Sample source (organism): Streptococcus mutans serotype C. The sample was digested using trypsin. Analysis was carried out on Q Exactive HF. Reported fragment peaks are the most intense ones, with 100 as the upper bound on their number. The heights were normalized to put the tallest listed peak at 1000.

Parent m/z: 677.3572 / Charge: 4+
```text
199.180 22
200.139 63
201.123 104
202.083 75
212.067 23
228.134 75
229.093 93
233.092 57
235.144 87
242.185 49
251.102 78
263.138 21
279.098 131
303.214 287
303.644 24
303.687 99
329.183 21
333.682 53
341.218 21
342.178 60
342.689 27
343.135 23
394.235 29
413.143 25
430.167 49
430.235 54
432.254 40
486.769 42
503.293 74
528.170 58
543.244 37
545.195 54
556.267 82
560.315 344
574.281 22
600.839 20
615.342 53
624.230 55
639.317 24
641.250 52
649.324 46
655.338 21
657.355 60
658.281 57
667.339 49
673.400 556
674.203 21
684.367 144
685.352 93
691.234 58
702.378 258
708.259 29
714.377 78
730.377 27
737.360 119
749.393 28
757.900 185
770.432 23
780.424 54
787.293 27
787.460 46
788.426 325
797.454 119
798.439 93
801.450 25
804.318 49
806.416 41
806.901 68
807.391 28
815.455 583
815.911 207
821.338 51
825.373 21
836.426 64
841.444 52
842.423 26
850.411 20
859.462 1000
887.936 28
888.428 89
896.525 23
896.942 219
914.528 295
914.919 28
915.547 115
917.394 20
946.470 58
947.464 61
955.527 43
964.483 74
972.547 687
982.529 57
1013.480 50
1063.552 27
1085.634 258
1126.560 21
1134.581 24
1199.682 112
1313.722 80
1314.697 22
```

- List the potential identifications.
  LKATNSSLVYDSNNNLIADLGAEKR (confident, 99%)

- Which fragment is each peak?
  303.214: y2
432.254: y3
503.293: y4
560.315: y5
673.400: y6
788.426: y7
859.462: y8
430.235: y8^2
972.547: y9
486.769: y9^2
1085.634: y10
1199.682: y11
1313.722: y12
657.355: y12^2
714.377: y13^2
757.900: y14^2
896.942: y16^2
946.470: y17^2
242.185: b2
615.342: b6
702.378: b7
815.455: b8
914.528: b9
841.444: y8-18
842.423: y8-17
955.527: y9-17
749.393: y14-17^2
806.416: y15-18^2
806.901: y15-17^2
887.936: y16-18^2
888.428: y16-17^2
684.367: b7-18
685.352: b7-17
342.689: b7-18^2
797.454: b8-18
798.439: b8-17
896.525: b9-18
200.139: internal KA
201.123: internal SL
202.083: internal NS
228.134: internal NL
229.093: internal NN
235.144: internal VY-28
251.102: internal YD-28
263.138: internal VY
279.098: internal YD
329.183: internal AEK
341.218: internal NLI
342.178: internal NNL
343.135: internal NNN
430.167: internal SNNN

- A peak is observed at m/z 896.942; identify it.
  At m/z 896.942 the ion is y16^2, which denotes the last 16 residues (YDSNNNLIADLGAEKR), charge 2+.

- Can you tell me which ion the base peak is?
  Ion y8 is the peak at m/z 859.462: the last 8 residues (ADLGAEKR), charge 1+.

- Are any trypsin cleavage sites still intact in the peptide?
  2, located after K2 and K24.

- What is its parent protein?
  Penicillin-binding protein PBP1A (pbp1a, A0AAX1K0V0), residues 77 to 101.